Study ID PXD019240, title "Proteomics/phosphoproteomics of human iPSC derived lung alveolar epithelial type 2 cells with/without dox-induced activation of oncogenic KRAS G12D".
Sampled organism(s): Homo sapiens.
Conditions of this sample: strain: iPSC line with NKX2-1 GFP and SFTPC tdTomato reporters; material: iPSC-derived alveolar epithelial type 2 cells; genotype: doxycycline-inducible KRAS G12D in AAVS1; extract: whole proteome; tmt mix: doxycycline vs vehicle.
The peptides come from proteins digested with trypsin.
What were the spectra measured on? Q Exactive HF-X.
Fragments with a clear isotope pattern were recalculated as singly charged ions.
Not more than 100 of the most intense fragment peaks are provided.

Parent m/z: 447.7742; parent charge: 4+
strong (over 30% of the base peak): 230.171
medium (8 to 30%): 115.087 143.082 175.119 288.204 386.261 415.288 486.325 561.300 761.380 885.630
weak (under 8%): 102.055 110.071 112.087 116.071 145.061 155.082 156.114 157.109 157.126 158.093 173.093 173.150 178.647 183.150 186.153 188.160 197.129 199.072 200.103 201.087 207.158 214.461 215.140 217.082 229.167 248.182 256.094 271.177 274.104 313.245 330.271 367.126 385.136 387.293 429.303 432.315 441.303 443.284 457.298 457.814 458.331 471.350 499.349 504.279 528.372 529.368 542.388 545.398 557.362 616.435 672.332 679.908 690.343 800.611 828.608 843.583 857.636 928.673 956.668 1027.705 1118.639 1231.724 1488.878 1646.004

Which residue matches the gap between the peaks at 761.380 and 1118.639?
The gap is 357.259, which matches lysine (K) with a TMT 6/10/11-plex tag, residue mass 357.258.

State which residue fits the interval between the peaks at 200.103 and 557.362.
Between the peaks lies a gap of 357.259, matching lysine (K) with a TMT 6/10/11-plex tag, for which the residue mass is 357.258.

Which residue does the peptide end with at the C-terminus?
Arginine [R].

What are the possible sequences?
AAGK[TMT6plex]LK[TMT6plex]AEGSEIR
Probability: 99%
Could also be: none

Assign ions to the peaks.
Imm-E at 102.055 | Imm-R-17 at 112.087 | a2 at 115.087 | b2 at 143.082 | y1-18 at 157.109 | y1-17 at 158.093 | y1 at 175.119 | b3 at 200.103 | intact tag at 230.171 | int. EGS-18 at 256.094 | y2-17 at 271.177 | int. EGS at 274.104 | y2 at 288.204 | int. AGK[TMT6plex] at 486.325 | y4 at 504.279 | int. GK[TMT6plex]L at 528.372 | a4 at 529.368 | int. LK[TMT6plex]A at 542.388 | b4 at 557.362 | y5 at 561.300 | y6-18 at 672.332 | y6 at 690.343 | y7 at 761.380 | int. K[TMT6plex]LK[TMT6plex] at 828.608 | int. GK[TMT6plex]LK[TMT6plex] at 885.630 | b6 at 1027.705 | y8 at 1118.639 | y9 at 1231.724 | y11 at 1646.004

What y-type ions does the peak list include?
y1, y2, y4, y5, y6, y7, y8, y9 and y11.

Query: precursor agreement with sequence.
Compared with the calculated m/z (447.7740), the error amounts to +0.3 ppm.

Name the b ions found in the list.
b2, b3, b4 and b6.